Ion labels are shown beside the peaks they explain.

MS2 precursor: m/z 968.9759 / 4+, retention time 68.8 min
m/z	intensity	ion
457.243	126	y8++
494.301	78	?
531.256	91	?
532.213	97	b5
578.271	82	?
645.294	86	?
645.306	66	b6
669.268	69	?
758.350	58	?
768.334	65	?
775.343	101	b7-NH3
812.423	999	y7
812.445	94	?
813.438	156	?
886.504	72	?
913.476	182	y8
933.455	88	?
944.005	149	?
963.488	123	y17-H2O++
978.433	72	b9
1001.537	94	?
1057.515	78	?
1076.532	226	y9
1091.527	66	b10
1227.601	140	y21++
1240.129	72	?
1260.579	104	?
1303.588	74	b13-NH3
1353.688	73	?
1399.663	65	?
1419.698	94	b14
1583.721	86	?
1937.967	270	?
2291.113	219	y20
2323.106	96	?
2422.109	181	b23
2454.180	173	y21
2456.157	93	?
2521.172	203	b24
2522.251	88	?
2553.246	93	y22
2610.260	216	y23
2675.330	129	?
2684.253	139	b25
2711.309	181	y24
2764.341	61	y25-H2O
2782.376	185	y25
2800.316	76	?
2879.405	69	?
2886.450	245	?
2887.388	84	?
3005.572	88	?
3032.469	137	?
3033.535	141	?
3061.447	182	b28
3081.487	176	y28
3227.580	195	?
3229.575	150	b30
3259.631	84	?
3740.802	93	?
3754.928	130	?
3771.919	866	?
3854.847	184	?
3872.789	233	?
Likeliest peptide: MTGNQLFDAIATGVYTMDQHGAVVYIYTPADEPKR
Reliability: 99%
Molecular formula: C172H262N44O54S2
Explained intensity: 48%
Species: Chryseobacterium nematophagum

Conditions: The sample analysed here came from Chryseobacterium nematophagum. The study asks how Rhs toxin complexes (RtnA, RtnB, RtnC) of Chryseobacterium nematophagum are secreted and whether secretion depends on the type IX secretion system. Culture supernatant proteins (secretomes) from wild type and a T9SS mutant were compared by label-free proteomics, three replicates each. The protein sample was treated with trypsin for digestion. Instrument = timsTOF HT.